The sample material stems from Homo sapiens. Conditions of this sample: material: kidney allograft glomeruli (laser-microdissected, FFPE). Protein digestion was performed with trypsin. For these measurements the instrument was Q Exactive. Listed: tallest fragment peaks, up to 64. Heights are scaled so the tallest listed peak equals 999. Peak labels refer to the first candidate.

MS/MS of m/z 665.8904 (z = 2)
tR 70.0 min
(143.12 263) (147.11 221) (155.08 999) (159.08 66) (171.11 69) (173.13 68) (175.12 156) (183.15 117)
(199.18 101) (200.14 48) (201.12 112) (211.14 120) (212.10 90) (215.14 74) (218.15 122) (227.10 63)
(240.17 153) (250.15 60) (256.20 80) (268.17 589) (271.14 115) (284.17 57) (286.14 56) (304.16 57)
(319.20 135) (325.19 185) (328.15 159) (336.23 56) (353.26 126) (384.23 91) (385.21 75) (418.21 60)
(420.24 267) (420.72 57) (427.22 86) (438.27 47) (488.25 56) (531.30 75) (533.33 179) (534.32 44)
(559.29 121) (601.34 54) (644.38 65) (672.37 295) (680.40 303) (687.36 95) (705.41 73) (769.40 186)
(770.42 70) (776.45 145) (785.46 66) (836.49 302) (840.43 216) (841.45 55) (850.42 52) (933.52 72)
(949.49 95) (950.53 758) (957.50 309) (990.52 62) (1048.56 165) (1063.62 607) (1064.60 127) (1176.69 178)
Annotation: 147.11 -> y1, 218.15 -> y2, 319.20 -> y3, 420.24 -> y4, 533.33 -> y5, 680.40 -> y6, 836.49 -> y7, 950.53 -> y8, 1063.62 -> y9, 1176.69 -> y10, 155.08 -> b2, 268.17 -> b3, 200.14 -> y2-H2O, 201.12 -> y2-NH3, 250.15 -> b3-H2O, 240.17 -> a3, 183.15 -> int. PL-CO, 211.14 -> int. PL, 215.14 -> int. LT, 271.14 -> int. NK(+27.99), 304.16 -> int. K(+27.99)F, 384.23 -> int. LNK(+27.99), 418.21 -> int. NK(+27.99)F, 438.27 -> int. PLLN
Plausible peptides:
* GPLLNK(+27.99)FLTTAK, 90%
Modifications: formylation on K6 | Molecular formula: C62H103N15O17 | Monoisotopic mass: 1329.7656 Da | Explained intensity: 57% | Cleavages seen: 10 of 11 | Protein match: Complement C3 (C3, P01024) | Location: 1204-1215 | Observed mass: 1329.766 Da | Residues the ladder does not order: G1-P2